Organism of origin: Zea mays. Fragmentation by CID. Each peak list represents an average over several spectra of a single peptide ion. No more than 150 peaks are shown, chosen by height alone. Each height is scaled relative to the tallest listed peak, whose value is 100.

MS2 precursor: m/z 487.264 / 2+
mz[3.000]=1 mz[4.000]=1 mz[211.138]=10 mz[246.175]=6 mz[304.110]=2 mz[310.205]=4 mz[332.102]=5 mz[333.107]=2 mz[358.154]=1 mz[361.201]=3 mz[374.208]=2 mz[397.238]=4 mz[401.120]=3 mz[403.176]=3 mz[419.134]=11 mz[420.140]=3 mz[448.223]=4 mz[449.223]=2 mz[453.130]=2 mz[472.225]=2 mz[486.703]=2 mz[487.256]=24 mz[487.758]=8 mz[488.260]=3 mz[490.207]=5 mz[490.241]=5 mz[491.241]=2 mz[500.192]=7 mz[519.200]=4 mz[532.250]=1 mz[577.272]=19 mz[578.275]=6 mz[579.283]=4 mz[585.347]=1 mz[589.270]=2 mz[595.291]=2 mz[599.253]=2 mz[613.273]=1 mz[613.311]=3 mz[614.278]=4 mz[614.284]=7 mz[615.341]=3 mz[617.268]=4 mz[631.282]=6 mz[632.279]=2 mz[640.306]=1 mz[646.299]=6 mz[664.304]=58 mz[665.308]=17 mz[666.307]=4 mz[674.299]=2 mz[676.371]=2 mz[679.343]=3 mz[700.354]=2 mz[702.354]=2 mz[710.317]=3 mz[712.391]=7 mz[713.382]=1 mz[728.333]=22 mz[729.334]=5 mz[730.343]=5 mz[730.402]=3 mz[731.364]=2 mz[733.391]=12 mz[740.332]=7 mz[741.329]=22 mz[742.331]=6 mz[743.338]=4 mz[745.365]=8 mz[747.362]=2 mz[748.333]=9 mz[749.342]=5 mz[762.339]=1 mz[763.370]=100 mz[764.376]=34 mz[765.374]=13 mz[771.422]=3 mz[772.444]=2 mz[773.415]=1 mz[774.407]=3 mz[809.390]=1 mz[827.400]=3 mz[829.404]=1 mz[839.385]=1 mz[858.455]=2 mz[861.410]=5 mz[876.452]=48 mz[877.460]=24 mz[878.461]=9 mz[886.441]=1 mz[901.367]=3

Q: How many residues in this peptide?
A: 9 residues in total.

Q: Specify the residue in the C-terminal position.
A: Residue: lysine (K).

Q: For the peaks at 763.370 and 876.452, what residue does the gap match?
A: For a gap of 113.082, the match is leucine or isoleucine (L/I), with residue mass 113.084.

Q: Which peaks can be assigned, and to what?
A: 763.37 y7, 664.30 y6, 876.45 y8, 764.38 y7 iso1, 487.26 prec++, 877.46 y8 iso1, 728.33 b7, 577.27 y5, 665.31 y6 iso1, 765.37 y7 iso2, 419.13 int SSED, 211.14 b2, 878.46 y8 iso2, 487.76 prec++ iso1, 745.37 y7-H2O, 578.28 y5 iso1, 246.18 y2, 646.30 y6-H2O, 490.24 y4, 332.10 int SED, 729.33 b7 iso1, 579.28 y5 iso2, 397.24 b4, 310.21 b3, 666.31 y6 iso2, 710.32 b7-H2O, 361.20 y3, 420.14 int SSED iso1, 613.31 b6, 488.26 prec++ iso2, 403.18 int VSSE, 827.40 b8, 304.11 int SSE, 472.23 y4-H2O, 491.24 y4 iso1, 333.11 int SED iso1, 809.39 b8-H2O

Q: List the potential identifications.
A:
1. PLVSSEDVK (99%)

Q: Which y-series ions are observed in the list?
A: y2, y3, y4, y5, y6, y7 and y8.

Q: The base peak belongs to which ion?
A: Peak m/z 763.370 -> y7: the last 7 residues (VSSEDVK), charge 1+.

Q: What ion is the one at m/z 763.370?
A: That peak, m/z 763.370, is y7: the last 7 residues (VSSEDVK), charge 1+.

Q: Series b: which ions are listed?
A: b2, b3, b4, b6, b7 and b8.